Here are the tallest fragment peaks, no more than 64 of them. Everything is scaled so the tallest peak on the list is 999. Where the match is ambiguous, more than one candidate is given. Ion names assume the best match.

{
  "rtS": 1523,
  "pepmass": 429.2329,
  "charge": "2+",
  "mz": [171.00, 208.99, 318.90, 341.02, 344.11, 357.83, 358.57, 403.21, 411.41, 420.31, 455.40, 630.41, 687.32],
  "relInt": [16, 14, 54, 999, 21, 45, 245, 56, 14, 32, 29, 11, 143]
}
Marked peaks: y_4 403.21 | y_8 687.32 | y_8²⁺ 344.11 | b_6 455.40 | prec-H2O²⁺ 420.31
Possible peptides:
- AVGGGLGGNR: highly likely
Modified residues: none | Chemical formula: C34H60N14O12 | Mass error: -0.3 ppm | Bond coverage: 2 of 9 | From protein: Uncharacterized protein (NPIL_72661, A0A8X6MMH5) | Taxon: Nephila pilipes | Observed mass: 856.451 Da | Termini: one end was not made by the enzyme | Residues whose order the peaks leave open: A1-V2, G3-L6, G7-R10

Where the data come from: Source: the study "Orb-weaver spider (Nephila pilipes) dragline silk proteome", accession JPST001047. The analysed material came from Nephila pilipes. Sample details: material: dragline silk. The proteins underwent trypsin digestion. The mass spectrometer used for acquisition was LTQ Orbitrap. Expect fragment mass errors of up to 0.5 m/z.